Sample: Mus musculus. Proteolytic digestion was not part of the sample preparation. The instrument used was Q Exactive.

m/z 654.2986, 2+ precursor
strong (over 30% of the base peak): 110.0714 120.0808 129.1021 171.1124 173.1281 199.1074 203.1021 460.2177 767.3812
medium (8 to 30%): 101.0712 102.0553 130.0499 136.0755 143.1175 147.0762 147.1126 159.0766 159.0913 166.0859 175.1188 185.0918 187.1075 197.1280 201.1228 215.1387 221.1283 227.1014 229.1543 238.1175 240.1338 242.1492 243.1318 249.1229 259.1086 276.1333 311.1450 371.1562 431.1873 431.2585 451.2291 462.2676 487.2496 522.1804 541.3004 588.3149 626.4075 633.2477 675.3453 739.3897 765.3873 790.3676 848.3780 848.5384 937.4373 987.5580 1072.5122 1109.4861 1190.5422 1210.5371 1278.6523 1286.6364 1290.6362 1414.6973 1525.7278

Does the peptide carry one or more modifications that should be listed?
No, none to report.

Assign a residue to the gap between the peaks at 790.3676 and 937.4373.
It works out to 147.0697, which fits phenylalanine (F) (residue mass 147.0684).

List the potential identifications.
PTGDFDSKPSWA (0.99)

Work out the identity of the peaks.
ion	m/z
Imm-F	120.0808
Imm-W	159.0913
a2	171.1124
b2	199.1074
b3-H2O	238.1175
y2	276.1333
b4	371.1562
y4	460.2177
y5	588.3149
b6	633.2477
y6	675.3453
y7	790.3676
b8	848.3780
y8	937.4373
y10	1109.4861
y11	1210.5371

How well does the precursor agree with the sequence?
The deviation from the calculated m/z of 654.2988 is -0.3 ppm.

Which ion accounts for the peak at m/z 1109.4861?
That's y10 at m/z 1109.4861, in other words the last 10 residues (GDFDSKPSWA), charge 1+.

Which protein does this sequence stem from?
Eukaryotic translation initiation factor 3 subunit G (Eif3g, Q9Z1D1), residues 2 to 13.